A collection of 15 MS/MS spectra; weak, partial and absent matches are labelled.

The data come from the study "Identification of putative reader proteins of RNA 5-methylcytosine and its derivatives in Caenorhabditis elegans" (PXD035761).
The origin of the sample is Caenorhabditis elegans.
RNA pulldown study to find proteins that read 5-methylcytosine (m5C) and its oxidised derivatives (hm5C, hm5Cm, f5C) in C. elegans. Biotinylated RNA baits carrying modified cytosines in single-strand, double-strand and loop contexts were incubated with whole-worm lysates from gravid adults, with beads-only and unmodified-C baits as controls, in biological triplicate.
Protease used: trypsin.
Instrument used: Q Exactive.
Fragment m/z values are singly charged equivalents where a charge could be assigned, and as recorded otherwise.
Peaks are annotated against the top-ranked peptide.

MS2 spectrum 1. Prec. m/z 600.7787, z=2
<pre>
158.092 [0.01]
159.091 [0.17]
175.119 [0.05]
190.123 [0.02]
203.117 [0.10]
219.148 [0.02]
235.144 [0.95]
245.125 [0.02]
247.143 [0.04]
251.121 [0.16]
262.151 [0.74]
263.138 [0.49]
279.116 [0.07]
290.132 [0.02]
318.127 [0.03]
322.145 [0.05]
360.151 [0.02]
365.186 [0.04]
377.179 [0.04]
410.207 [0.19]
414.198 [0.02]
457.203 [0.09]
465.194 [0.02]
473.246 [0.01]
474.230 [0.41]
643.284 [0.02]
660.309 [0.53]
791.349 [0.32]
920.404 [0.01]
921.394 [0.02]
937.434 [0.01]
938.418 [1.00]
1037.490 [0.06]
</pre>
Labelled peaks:
* 158.092 = y1-NH3
* 159.091 = W immonium
* 175.119 = y1
* 219.148 = int(VF-CO)
* 235.144 = a2
* 245.125 = b2-H2O
* 247.143 = int(VF)
* 251.121 = int(FM-CO)
* 262.151 = y2
* 263.138 = b2
* 279.116 = int(FM)
* 290.132 = int(MW-CO)
* 318.127 = int(MW)
* 322.145 = y5-NH3 2+
* 360.151 = y3-NH3
* 377.179 = y3
* 410.207 = b3
* 457.203 = y4-NH3
* 465.194 = int(FMW)
* 474.230 = y4
* 643.284 = y5-NH3
* 660.309 = y5
* 791.349 = y6
* 920.404 = y7-H2O
* 921.394 = b7-H2O
* 938.418 = y7
* 1037.490 = y8
ID: YVFMWPN(+0.98)SR
How sure: 90%
PTMs: deamidation on N7; Calculated mass: 1199.5434 Da; Error: -0.4 ppm; Explained intensity: 96%; Bond coverage: 8 of 8; Measured neutral mass: 1199.543 Da; Order not fixed by the main ion series: none

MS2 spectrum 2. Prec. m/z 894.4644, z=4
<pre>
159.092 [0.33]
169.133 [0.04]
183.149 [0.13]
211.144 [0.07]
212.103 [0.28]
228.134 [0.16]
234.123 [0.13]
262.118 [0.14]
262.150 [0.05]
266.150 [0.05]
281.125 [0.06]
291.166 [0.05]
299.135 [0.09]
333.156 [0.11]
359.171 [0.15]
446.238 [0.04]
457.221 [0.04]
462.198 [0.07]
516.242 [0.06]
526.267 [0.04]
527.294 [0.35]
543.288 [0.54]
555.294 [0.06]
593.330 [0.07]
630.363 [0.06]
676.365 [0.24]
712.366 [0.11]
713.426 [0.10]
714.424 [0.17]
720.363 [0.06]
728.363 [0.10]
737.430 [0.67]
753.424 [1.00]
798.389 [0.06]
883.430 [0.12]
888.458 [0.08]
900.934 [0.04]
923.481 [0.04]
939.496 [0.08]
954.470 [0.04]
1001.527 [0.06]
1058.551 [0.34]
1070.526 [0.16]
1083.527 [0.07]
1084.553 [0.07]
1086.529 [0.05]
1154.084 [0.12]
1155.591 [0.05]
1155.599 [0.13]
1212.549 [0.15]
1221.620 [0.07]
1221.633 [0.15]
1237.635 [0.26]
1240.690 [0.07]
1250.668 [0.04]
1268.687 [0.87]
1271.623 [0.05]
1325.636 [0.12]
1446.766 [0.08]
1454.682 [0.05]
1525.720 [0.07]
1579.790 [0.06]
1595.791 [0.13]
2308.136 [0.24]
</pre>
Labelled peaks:
* 159.092 = W immonium
* 183.149 = int(PL-CO)
* 211.144 = int(PL)
* 212.103 = int(PN)
* 234.123 = int(NF-CO)
* 262.118 = int(NF)
* 262.150 = y2
* 266.150 = int(PPA)
* 281.125 = int(PNS-H2O)
* 299.135 = int(PNS)
* 359.171 = int(PNF)
* 446.238 = y4
* 516.242 = int(PPASY)
* 526.267 = y5-NH3
* 543.288 = y5
* 555.294 = int(PVPNF)
* 593.330 = int(PDLGPL)
* 676.365 = b6
* 753.424 = y7
* 939.496 = y8
* 1001.527 = b9
* 1058.551 = b10
* 1154.084 = y21 2+
* 1155.599 = b11
* 1237.635 = y11
* 1240.690 = a12
* 1250.668 = b12-H2O
* 1268.687 = b12
* 1595.791 = y14
ID: KPTYSVPDLGPLPPASYPVPNFPNSWPLPP(+15.99)ASR
How sure: 35%
Alternative assignments: none of these, probability 65%
Measured neutral mass: 3573.828 Da

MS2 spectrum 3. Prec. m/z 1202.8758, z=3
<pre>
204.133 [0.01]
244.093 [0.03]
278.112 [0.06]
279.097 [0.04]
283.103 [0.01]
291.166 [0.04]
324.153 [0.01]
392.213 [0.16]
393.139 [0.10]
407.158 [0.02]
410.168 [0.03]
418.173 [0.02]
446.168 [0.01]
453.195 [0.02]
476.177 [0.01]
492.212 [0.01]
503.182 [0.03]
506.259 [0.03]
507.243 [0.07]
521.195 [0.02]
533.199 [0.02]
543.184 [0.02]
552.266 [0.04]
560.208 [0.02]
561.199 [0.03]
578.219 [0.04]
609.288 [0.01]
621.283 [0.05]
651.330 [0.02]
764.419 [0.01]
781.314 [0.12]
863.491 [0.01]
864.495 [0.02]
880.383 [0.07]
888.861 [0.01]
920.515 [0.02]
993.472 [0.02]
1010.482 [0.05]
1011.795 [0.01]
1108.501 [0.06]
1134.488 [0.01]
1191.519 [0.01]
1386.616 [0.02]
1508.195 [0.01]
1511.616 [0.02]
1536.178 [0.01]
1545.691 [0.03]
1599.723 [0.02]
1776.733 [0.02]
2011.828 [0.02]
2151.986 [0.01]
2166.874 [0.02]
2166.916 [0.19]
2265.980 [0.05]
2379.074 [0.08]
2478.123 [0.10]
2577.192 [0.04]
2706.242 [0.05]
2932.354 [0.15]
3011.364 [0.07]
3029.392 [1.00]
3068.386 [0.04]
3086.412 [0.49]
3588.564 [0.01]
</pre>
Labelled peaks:
* 204.133 = y2
* 244.093 = int(DQ)
* 278.112 = b3
* 279.097 = int(YD)
* 291.166 = y3
* 324.153 = int(PPE)
* 392.213 = y4
* 393.139 = b4
* 407.158 = int(YDQ)
* 453.195 = int(PPEE)
* 503.182 = b5-H2O
* 507.243 = y5
* 521.195 = b5
* 552.266 = int(PPEEV)
* 560.208 = b6-H2O
* 561.199 = b6-NH3
* 578.219 = b6
* 621.283 = y6
* 651.330 = int(PPEEVV)
* 781.314 = y7
* 880.383 = y8
* 888.861 = y15 2+
* 993.472 = y9
* 1108.501 = y10
* 1511.616 = y13
* 1776.733 = y15
* 2166.916 = y19
* 2265.980 = y20
* 2379.074 = y21
* 2478.123 = y22
* 2577.192 = y23
* 2706.242 = y24
* 2932.354 = y26
* 3011.364 = y27-H2O
* 3029.392 = y27
* 3068.386 = y28-H2O
* 3086.412 = y28
ID: GGYDQGPPEEVVLVGVFSHQC(+57.02)QDDIVC(+57.02)NN(+0.98)TSGK
How sure: 70%
Alternative assignments: GGYDQGPPEEVVLVGVFSHQC(+57.02)QDDIVC(+57.02)N(+0.98)NTSGK, probability 30%
Too few site-determining ions to place the modification firmly.
Measured neutral mass: 3605.606 Da

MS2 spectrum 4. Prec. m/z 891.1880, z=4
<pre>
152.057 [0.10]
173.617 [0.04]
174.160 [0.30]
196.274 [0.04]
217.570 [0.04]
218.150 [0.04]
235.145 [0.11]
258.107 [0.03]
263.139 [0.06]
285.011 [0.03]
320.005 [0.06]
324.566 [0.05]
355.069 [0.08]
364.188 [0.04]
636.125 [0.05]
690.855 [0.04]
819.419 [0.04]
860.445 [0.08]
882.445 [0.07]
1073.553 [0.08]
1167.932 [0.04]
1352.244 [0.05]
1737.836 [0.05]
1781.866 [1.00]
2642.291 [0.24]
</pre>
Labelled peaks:
* 218.150 = y2
* 235.145 = a2
* 263.139 = b2
* 364.188 = b3
* 690.855 = y13 2+
* 1073.553 = y10
* 2642.291 = y25
ID: VYTSNNQLGGPEVM(+15.99)FRN(+0.98)GVTHAVVDNDLEGIAK
How sure: 55%
Alternative assignments: none of these, probability 45%
Measured neutral mass: 3560.723 Da

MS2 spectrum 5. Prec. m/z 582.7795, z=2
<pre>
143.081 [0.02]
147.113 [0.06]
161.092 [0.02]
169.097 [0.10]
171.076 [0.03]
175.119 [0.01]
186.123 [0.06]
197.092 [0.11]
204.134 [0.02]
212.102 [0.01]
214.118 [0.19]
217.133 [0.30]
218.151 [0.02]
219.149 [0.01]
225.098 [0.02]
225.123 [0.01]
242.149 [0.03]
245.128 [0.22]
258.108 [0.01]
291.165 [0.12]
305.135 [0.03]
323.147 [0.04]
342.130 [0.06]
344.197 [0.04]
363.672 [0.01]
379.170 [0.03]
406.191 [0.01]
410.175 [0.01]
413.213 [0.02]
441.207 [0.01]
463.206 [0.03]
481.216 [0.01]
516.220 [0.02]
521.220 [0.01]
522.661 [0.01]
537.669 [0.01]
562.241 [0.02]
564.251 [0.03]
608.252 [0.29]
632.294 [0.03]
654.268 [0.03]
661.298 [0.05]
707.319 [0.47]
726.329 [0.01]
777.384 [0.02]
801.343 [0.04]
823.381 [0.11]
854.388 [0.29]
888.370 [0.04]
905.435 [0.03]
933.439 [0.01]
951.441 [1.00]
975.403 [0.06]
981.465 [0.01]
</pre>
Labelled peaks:
* 147.113 = y1
* 186.123 = a2
* 197.092 = b2-NH3
* 204.134 = y2
* 212.102 = int(NP)
* 214.118 = b2
* 217.133 = int(PF-CO)
* 245.128 = int(PF)
* 291.165 = y3
* 344.197 = int(PFV)
* 406.191 = y4
* 521.220 = y5
* 608.252 = y6
* 707.319 = y7
* 854.388 = y8
* 951.441 = y9
ID: VNPFVSS(+27.99)DSGK
How sure: 85%
Alternative assignments: none of these, probability 15%
PTMs: formylation on S7; Calculated mass: 1163.5459 Da; Error: -1.2 ppm; Explained intensity: 75%; Bond coverage: 9 of 10; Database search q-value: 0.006; Measured neutral mass: 1163.544 Da; Order not fixed by the main ion series: V1-N2

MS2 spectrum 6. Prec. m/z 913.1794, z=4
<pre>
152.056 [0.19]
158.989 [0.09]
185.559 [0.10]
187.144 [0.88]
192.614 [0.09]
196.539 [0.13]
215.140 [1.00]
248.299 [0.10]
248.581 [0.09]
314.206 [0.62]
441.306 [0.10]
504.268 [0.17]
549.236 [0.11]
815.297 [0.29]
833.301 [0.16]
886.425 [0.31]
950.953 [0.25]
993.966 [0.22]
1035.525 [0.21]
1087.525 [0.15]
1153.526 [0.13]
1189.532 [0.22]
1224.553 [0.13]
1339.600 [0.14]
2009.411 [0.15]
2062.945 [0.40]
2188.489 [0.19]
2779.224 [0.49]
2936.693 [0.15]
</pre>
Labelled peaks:
* 187.144 = a2
* 215.140 = b2
* 314.206 = b3
* 504.268 = y4
* 886.425 = y15 2+
* 950.953 = y16 2+
* 1035.525 = y9
* 1189.532 = y20 2+
* 1339.600 = y23 2+
* 2779.224 = y24
ID: TIVVSGNSLTNDAADQYESMEQ(+0.98)FIHSHVADIEK
How sure: 65%
Alternative assignments: TIVVSGNSLTN(+0.98)DAADQYESMEQFIHSHVADIEK, probability 15%; none of these, probability 20%
Too few site-determining ions to place the modification firmly.
Measured neutral mass: 3648.688 Da

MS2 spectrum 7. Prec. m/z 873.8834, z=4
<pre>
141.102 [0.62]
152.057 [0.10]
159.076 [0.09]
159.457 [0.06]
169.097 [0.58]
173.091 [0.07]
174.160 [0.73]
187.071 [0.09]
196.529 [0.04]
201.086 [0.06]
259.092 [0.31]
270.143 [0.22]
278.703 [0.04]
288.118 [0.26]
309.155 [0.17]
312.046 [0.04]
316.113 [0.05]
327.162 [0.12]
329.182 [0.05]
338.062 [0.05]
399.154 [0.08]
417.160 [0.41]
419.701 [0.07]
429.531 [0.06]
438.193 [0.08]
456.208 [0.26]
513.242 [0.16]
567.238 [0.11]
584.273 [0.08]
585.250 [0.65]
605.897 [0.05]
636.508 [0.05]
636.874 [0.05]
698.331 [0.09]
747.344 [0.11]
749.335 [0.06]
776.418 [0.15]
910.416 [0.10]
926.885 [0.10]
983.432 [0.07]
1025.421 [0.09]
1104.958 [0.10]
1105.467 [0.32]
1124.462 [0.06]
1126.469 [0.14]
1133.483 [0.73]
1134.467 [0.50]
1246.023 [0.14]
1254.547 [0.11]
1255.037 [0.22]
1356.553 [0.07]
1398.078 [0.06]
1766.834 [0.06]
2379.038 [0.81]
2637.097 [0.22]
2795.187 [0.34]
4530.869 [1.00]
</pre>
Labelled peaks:
* 141.102 = a2
* 159.076 = int(TG)
* 169.097 = b2
* 173.091 = int(AT)
* 187.071 = int(GE)
* 201.086 = int(AE)
* 259.092 = int(EE)
* 270.143 = b3
* 288.118 = int(TGE)
* 309.155 = b4-H2O
* 316.113 = int(GEE)
* 327.162 = b4
* 417.160 = int(TGEE)
* 438.193 = b5-H2O
* 456.208 = b5
* 513.242 = y4
* 567.238 = b6-H2O
* 584.273 = y5
* 585.250 = b6
* 698.331 = b7
* 747.344 = y6
* 910.416 = y7
* 926.885 = y16 2+
* 983.432 = y17 2+
* 1025.421 = y8
* 1104.958 = y20 2+
* 1124.462 = y21-H2O 2+
* 1126.469 = y9
* 1133.483 = y21 2+
* 1246.023 = y23-NH3 2+
* 1254.547 = y23 2+
* 1398.078 = y26 2+
* 2379.038 = y22
* 2637.097 = y24
* 2795.187 = y26
ID: (+26.02)-AATGEEISAEELGGADLHC(+57.02)GESGVTDYYAHNDK
How sure: 90%
PTMs: an acetaldehyde adduct on the N-terminus and carbamidomethylation on C19; Calculated mass: 3491.5059 Da; Error: -0.4 ppm; Explained intensity: 66%; Bond coverage: 19 of 32; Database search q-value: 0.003; Measured neutral mass: 3491.504 Da; Order not fixed by the main ion series: A1-A2, S8-A9, G14-D16, H18-V24, H30-K33

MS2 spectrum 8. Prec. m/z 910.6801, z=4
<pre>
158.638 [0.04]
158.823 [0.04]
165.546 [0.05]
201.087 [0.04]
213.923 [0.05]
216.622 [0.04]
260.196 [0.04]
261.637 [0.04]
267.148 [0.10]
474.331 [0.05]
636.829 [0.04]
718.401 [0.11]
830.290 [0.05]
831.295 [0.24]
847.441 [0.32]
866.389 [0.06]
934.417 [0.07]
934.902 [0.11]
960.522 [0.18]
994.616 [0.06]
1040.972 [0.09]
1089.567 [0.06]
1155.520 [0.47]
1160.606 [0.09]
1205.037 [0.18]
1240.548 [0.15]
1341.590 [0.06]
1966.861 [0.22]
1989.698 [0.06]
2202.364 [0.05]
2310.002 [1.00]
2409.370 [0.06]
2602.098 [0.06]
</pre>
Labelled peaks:
* 201.087 = int(AE)
* 260.196 = y2
* 267.148 = a2
* 474.331 = y4
* 718.401 = y6
* 847.441 = y7
* 934.902 = b15 2+
* 960.522 = y8
* 1040.972 = b17 2+
* 1089.567 = y9
* 1155.520 = b19 2+
* 1160.606 = y10
* 1205.037 = b20 2+
* 1240.548 = b21 2+
* 2310.002 = b19
ID: FFDVDAEQTRHQ(+0.98)YDDVLNDVAAELEDETLLK
How sure: 30%
Alternative assignments: FFDVDAEQ(+0.98)TRHQYDDVLNDVAAELEDETLLK, probability 30%; FFDVDAEQTRHQYDDVLN(+0.98)DVAAELEDETLLK, probability 20%; none of these, probability 20%
Too few site-determining ions to place the modification firmly.
Measured neutral mass: 3638.691 Da

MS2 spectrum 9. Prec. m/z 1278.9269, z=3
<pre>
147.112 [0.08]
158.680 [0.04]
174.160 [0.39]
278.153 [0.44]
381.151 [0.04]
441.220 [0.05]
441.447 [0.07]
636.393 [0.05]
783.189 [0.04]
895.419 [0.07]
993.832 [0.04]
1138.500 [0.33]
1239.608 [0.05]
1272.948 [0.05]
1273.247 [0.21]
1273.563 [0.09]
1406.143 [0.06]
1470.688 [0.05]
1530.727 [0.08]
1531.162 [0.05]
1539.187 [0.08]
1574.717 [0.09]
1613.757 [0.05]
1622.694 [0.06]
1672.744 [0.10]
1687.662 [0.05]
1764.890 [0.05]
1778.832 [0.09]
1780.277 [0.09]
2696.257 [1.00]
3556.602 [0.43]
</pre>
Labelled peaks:
* 147.112 = y1
* 278.153 = y2
* 381.151 = int(HQD)
* 895.419 = b8
* 1138.500 = b10
* 1406.143 = y24 2+
* 1778.832 = b31 2+
* 2696.257 = b23
* 3556.602 = b31
ID: ITDDLEAHQDPSTLTEQEEQRVC(+57.02)YAQNAVVDMK as its M+1 isotope
How sure: 60%
Alternative assignments: none of these, probability 40%
Measured neutral mass: 3833.759 Da (M+1 peak)

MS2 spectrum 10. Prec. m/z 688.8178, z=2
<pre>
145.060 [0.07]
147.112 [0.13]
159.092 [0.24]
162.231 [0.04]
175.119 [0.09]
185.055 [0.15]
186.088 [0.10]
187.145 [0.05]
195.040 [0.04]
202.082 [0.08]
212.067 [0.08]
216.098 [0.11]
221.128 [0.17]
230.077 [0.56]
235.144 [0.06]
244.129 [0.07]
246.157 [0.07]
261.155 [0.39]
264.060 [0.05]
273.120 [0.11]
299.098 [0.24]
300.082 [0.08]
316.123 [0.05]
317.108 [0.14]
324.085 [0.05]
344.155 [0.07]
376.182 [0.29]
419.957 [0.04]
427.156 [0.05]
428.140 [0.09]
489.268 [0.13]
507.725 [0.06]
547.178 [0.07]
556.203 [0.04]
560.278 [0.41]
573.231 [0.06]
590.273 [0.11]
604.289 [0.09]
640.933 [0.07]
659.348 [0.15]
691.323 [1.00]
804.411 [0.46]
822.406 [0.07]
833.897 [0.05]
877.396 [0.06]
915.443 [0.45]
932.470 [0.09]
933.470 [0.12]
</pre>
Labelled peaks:
* 147.112 = y1
* 202.082 = a2
* 212.067 = b2-H2O
* 216.098 = int(SQ)
* 230.077 = b2
* 244.129 = y2-NH3
* 261.155 = y2
* 299.098 = b3-H2O
* 300.082 = b3-NH3
* 317.108 = b3
* 344.155 = int(SQQ)
* 376.182 = y3
* 427.156 = b4-H2O
* 428.140 = b4-NH3
* 489.268 = y4
* 556.203 = b5-NH3
* 573.231 = b5
* 604.289 = y5
* 691.323 = y6
* 804.411 = y7
* 915.443 = y8-NH3
* 932.470 = y8
ID: NN(+0.98)SQQLSDLDNK
How sure: 60%
Alternative assignments: N(+0.98)NSQQLSDLDNK, probability 40%
Too few site-determining ions to place the modification firmly.
Measured neutral mass: 1375.621 Da

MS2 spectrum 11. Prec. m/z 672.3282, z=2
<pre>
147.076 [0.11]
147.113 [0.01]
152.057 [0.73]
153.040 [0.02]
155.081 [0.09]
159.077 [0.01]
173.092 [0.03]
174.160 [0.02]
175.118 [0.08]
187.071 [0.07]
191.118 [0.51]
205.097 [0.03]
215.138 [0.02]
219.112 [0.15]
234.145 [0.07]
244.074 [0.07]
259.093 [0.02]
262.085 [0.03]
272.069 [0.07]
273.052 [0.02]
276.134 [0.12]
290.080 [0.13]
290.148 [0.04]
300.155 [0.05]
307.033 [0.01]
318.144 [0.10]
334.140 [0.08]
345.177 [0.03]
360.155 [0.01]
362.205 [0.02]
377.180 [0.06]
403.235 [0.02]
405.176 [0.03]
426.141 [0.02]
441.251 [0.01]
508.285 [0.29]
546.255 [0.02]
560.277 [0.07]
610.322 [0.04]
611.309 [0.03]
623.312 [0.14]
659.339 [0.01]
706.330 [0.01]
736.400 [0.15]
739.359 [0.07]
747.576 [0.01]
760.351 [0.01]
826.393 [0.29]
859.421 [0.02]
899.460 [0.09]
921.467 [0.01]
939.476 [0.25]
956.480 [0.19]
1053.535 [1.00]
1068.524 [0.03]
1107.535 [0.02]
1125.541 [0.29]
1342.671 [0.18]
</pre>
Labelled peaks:
* 147.113 = y1
* 191.118 = a2
* 219.112 = b2
* 234.145 = y2
* 276.134 = b3
* 300.155 = int(GEL)
* 334.140 = int(FGE)
* 345.177 = y3-NH3
* 362.205 = y3
* 377.180 = a4
* 405.176 = b4
* 610.322 = y5
* 739.359 = y6
* 826.393 = y7
* 921.467 = y8-H2O
* 939.476 = y8
* 1068.524 = y9
* 1107.535 = y10-H2O
* 1125.541 = y10
ID: AFGELSQ(+0.98)TFQSK
How sure: 95%
PTMs: deamidation on Q7; Calculated mass: 1342.6405 Da; Error: +1.0 ppm; Explained intensity: 35%; Bond coverage: 9 of 11; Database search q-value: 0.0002; Measured neutral mass: 1342.642 Da; Order not fixed by the main ion series: A1-F2, T8-F9

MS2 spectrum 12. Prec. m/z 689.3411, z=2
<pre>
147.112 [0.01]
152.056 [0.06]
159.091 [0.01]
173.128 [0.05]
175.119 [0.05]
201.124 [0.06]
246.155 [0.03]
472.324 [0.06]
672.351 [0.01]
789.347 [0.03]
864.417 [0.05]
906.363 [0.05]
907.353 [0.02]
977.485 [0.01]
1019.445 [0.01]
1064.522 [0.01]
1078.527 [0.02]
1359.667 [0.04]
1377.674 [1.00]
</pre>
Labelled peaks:
* 175.119 = y1
* 246.155 = y2
* 472.324 = y4
* 906.363 = b7
* 1019.445 = b8
* 1064.522 = y9
* 1377.674 = prec
ID: (+27.99)-ERAEYNDLLAR
How sure: 35%
Alternative assignments: none of these, probability 65%
Measured neutral mass: 1376.668 Da

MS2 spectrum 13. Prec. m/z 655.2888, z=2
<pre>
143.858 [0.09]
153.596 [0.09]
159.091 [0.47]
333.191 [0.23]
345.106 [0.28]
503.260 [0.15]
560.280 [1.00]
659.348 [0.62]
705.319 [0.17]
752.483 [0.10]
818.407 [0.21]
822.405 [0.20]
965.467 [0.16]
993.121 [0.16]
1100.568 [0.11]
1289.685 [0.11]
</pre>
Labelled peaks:
* 159.091 = W immonium
* 333.191 = y2
* 345.106 = b3
* 705.319 = y5
* 818.407 = y6
* 965.467 = y7
ID: DNDFLEQN(+0.98)WK
How sure: 70%
Alternative assignments: DNDFLEQ(+0.98)NWK, probability 20%
Too few site-determining ions to place the modification firmly.
Measured neutral mass: 1308.563 Da

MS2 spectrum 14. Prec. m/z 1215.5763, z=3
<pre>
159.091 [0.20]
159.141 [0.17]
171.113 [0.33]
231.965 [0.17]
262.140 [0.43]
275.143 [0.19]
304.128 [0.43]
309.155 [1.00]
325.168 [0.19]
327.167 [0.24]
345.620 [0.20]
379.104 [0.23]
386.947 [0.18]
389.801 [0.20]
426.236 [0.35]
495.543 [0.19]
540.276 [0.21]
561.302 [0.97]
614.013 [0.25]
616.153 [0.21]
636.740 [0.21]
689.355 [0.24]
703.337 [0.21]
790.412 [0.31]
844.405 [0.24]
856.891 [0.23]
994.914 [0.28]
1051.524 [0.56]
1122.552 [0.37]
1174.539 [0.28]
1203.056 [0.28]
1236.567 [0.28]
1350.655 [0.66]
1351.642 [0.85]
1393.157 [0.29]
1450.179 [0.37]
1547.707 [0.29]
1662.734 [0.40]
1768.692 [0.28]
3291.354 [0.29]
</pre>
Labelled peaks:
* 159.091 = W immonium
* 262.140 = y2
* 304.128 = b3-H2O
* 309.155 = int(PTQ-H2O)
* 327.167 = int(PTQ)
* 426.236 = int(PTQV)
* 540.276 = int(PTQVN)
* 561.302 = y4
* 689.355 = y5
* 703.337 = int(PTQVNY)
* 790.412 = y6
* 1051.524 = y8
* 1122.552 = y9
* 1350.655 = y11
* 1351.642 = b12
ID: SSFPTQVNYLVDLMHDADFINNAFNTQWLDK as its M+1 isotope
How sure: 85%
Alternative assignments: none of these, probability 15%
PTMs: none; Calculated mass: 3642.7089 Da; Explained intensity: 53%; Bond coverage: 8 of 30; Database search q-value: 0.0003; Measured neutral mass: 3643.707 Da (M+1 peak); Order not fixed by the main ion series: S1-D12, L13-I20, F24-N25, W28-L29, D30-K31

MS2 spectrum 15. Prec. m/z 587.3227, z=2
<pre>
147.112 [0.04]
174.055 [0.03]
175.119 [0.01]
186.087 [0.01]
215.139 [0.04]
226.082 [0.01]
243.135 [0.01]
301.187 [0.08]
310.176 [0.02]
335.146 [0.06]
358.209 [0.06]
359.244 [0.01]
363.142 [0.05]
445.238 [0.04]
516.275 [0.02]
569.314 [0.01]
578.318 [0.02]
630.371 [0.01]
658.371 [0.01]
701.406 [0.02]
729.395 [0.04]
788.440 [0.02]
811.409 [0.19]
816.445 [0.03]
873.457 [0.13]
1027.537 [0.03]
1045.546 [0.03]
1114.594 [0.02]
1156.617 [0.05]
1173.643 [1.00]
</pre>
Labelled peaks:
* 147.112 = y1
* 301.187 = y3
* 358.209 = y4
* 445.238 = y5
* 516.275 = y6
* 578.318 = prec-H2O 2+
* 630.371 = a5
* 658.371 = b5
* 701.406 = a6
* 729.395 = b6
* 788.440 = a7
* 816.445 = b7
* 873.457 = b8
* 1027.537 = b10
* 1173.643 = prec
ID: (+26.02)-RYVNVASGPGK
How sure: 75%
Alternative assignments: none of these, probability 25%
Measured neutral mass: 1172.631 Da